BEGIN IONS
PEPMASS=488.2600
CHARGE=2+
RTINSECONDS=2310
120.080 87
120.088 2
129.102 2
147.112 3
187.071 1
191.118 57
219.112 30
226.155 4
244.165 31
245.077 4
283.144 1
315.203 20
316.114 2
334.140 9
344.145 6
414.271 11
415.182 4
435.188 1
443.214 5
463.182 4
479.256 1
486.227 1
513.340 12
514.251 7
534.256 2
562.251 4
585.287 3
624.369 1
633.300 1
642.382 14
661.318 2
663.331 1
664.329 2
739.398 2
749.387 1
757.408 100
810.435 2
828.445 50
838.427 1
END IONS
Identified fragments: 120.080 (Imm-F), 129.102 (y1-H2O), 147.112 (y1), 187.071 (AD internal), 191.118 (a2), 219.112 (b2), 226.155 (y2-H2O), 244.165 (y2), 245.077 (DE internal), 315.203 (y3), 316.114 (ADE internal), 334.140 (b3), 344.145 (DEV internal), 414.271 (y4), 415.182 (ADEV internal), 435.188 (a4), 443.214 (DEVV internal), 463.182 (b4), 479.256 (precursor-H2O²⁺), 513.340 (y5), 534.256 (a5), 562.251 (b5), 624.369 (y6-H2O), 642.382 (y6), 661.318 (b6), 739.398 (y7-H2O), 757.408 (y7), 810.435 (y8-H2O), 828.445 (y8)
Peptide call: FADEVVAPK
Match probability: 99%
Formula: C45H70N10O14 | Calculated mass: 974.5073 Da | Explained intensity: 96% | Bond coverage: 8 of 8 | Residues the ladder does not order: none

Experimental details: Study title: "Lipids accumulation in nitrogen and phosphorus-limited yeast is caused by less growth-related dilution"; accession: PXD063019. The study's record names Yarrowia lipolytica and Rhodotorula toruloides. The sample: strain: IFO0880; material: cells; method: label-free data-dependent acquisition, Orbitrap Fusion Lumos. Enzyme: trypsin. Fragmentation type: HCD.